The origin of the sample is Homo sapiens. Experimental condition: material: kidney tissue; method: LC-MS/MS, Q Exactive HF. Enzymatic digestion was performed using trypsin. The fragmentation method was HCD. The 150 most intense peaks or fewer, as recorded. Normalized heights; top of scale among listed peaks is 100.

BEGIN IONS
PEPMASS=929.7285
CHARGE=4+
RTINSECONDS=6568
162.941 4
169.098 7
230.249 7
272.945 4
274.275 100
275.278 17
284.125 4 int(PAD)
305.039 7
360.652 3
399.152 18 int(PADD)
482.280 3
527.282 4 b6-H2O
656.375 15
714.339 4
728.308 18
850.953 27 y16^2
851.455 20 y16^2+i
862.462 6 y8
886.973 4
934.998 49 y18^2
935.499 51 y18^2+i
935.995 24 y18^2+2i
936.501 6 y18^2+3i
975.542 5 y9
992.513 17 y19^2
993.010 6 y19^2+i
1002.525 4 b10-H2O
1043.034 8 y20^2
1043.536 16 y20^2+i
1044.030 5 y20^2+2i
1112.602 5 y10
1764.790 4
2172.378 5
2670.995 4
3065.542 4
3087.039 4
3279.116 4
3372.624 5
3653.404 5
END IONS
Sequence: GSITSVQAIYVPADDLTDPAPATTFAHLDATTVLSR via the M+1 peak (low)
Measured neutral mass: 3714.885 Da (M+1 peak)